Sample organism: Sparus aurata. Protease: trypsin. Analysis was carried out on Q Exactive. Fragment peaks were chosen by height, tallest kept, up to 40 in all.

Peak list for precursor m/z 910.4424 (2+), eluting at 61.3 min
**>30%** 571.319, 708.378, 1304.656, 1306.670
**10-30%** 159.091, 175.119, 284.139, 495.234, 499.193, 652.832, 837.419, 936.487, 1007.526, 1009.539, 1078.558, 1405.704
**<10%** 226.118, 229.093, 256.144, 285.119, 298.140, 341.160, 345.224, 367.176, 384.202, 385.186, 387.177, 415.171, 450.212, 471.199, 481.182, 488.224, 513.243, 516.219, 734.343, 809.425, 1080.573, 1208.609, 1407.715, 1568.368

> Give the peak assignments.
1304.66 is y12; 571.32 is y5; 708.38 is y6; 652.83 is y12 2+; 837.42 is y7; 159.09 is imm. W; 1405.70 is y13; 1007.53 is y9; 936.49 is y8; 1078.56 is y10; 499.19 is b5-NH3; 175.12 is y1; 229.09 is b3; 387.18 is a4; 516.22 is b5; 367.18 is internal WTP-H2O; 345.22 is y3; 298.14 is internal PEA; 488.22 is a5; 385.19 is internal WTP; 415.17 is b4

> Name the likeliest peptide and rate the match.
GGNWTPEAAVEHPEAVR (99%)

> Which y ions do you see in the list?
y1, y3, y5, y6, y7, y8, y9, y10, y12 and y13.

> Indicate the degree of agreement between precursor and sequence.
The error is +2.9 ppm relative to the theoretical m/z of 910.4397.